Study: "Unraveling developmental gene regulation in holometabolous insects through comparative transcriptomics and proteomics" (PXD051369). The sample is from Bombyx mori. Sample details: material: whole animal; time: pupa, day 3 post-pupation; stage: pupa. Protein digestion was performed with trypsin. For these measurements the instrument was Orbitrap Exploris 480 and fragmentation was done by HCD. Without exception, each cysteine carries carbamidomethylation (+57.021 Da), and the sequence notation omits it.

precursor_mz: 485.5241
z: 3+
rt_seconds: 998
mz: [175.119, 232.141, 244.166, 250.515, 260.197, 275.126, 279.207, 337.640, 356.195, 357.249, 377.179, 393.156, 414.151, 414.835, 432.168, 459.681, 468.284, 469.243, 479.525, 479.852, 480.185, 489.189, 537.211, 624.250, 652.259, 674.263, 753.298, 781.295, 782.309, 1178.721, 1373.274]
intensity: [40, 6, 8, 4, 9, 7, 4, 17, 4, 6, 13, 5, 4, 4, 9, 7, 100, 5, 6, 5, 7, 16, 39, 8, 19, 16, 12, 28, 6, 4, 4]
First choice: RCDGYEHCSDR (confidence 0.99)
PTMs: only the fixed ones | Calculated monoisotopic mass: 1453.5463 Da | Neutral mass: 1453.550 Da | Order taken from the database: R1-D3, S9-D10
Assigned peaks: [(175.12, "y1"), (337.64, "y5^2"), (377.18, "y3"), (393.16, "y6-18^2"), (414.15, "b3-18"), (432.17, "b3"), (459.68, "b7^2"), (479.53, "precursor-18^3"), (479.85, "precursor-17^3"), (480.19, "precursor-17^3 M+1"), (489.19, "b4"), (537.21, "y4"), (652.26, "b5"), (674.26, "y5"), (753.30, "a6"), (781.30, "b6")]